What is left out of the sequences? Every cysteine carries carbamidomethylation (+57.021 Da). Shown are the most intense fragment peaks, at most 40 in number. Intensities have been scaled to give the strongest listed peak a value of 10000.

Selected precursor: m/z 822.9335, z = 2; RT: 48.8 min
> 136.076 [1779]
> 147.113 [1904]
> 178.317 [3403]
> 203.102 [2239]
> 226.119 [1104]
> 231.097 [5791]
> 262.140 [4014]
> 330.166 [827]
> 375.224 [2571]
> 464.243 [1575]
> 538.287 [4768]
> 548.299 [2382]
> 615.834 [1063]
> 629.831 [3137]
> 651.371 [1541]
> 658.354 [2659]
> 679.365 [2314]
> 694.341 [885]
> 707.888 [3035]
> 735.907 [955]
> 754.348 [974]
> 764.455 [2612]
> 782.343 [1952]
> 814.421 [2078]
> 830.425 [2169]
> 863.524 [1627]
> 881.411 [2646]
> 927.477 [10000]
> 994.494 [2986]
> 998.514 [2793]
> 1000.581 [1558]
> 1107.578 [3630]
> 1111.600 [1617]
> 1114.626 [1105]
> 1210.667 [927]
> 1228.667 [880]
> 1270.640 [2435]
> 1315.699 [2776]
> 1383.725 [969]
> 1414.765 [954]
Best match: TEVSNNHVLIYLDK (99%)
Theoretical neutral mass: 1643.8519 Da | Precursor mass error: +0.3 ppm | Matched intensity: 65% | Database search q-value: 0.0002 | Protein: Alpha-2-macroglobulin (A2M, Q7SIH1) | Protein's organism: Bos taurus | Order taken from the database: T1-E2
Explained peaks:
> 136.076 [1779] "Imm-Y"
> 147.113 [1904] "y1"
> 178.317 [3403] "?"
> 203.102 [2239] "a2"
> 226.119 [1104] "?"
> 231.097 [5791] "b2"
> 262.140 [4014] "y2"
> 330.166 [827] "b3"
> 375.224 [2571] "y3"
> 464.243 [1575] "?"
> 538.287 [4768] "y4"
> 548.299 [2382] "?"
> 615.834 [1063] "?"
> 629.831 [3137] "?"
> 651.371 [1541] "y5"
> 658.354 [2659] "y11^2"
> 679.365 [2314] "?"
> 694.341 [885] "?"
> 707.888 [3035] "y12^2"
> 735.907 [955] "?"
> 754.348 [974] "a7"
> 764.455 [2612] "y6"
> 782.343 [1952] "b7"
> 814.421 [2078] "parent-NH3^2"
> 830.425 [2169] "?"
> 863.524 [1627] "y7"
> 881.411 [2646] "b8"
> 927.477 [10000] "?"
> 994.494 [2986] "b9"
> 998.514 [2793] "?"
> 1000.581 [1558] "y8"
> 1107.578 [3630] "b10"
> 1111.600 [1617] "?"
> 1114.626 [1105] "y9"
> 1210.667 [927] "y10-H2O"
> 1228.667 [880] "y10"
> 1270.640 [2435] "b11"
> 1315.699 [2776] "y11"
> 1383.725 [969] "b12"
> 1414.765 [954] "y12"

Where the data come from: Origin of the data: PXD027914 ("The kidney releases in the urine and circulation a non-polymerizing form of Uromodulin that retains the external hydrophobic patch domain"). Sample: Homo sapiens. Experimental condition: method: Orbitrap Fusion Lumos, trypsin digest, EThcD. The proteins underwent trypsin digestion. Precursors were fragmented using HCD.